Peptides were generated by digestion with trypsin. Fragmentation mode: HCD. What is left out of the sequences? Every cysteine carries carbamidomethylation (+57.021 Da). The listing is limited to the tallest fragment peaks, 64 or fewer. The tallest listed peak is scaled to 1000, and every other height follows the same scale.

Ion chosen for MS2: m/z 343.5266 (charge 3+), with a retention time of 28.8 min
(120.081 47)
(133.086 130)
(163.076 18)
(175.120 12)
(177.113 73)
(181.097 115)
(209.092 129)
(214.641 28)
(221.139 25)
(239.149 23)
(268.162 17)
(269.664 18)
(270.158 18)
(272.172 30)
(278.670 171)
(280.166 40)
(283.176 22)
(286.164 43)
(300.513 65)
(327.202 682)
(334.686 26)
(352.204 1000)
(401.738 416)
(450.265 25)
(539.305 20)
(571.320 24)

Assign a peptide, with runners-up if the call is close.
{"EPVFQRPR": "secure"}

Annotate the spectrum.
120.081 F immonium, 175.120 y(1), 209.092 b(2)-H2O, 214.641 y(3) 2+, 268.162 y(6) 3+, 270.158 y(4)-NH3 2+, 272.172 y(2), 278.670 y(4) 2+, 300.513 y(7) 3+, 352.204 y(5) 2+, 401.738 y(6) 2+, 450.265 y(7) 2+, 539.305 y(4)-NH3